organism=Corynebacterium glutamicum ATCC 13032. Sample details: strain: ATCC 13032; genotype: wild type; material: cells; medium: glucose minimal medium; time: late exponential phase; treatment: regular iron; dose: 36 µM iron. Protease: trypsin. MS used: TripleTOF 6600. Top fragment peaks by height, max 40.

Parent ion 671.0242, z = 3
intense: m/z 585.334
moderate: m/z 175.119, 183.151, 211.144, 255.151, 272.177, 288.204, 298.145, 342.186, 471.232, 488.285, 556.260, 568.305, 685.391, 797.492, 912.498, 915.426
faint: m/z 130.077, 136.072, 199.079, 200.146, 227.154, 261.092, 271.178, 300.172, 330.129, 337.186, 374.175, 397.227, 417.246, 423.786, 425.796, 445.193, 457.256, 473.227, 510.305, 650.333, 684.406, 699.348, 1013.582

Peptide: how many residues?
Its length is 17 residues.

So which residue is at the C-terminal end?
Arginine, i.e. R.

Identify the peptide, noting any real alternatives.
WLPLMELDTDIVPAELR (confidence 0.99)

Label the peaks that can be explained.
175.119: y1
183.151: int(LP-CO)
211.144: int(LP)
261.092: int(ME)
271.178: y2-NH3
272.177: a2
288.204: y2
300.172: b2
342.186: int(PLM)
374.175: int(LME)
397.227: b3
417.246: y3
445.193: int(LDTD)
471.232: int(PLME)
488.285: y4
510.305: b4
568.305: y5-NH3
585.334: y5
684.406: y6
797.492: y7
912.498: y8
1013.582: y9

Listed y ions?
y1, y2, y3, y4, y5, y6, y7, y8 and y9.

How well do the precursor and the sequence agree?
With a calculated m/z of 671.0238, the error comes to +0.6 ppm.

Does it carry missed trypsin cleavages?
Missed sites: 0.

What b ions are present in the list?
b2, b3 and b4.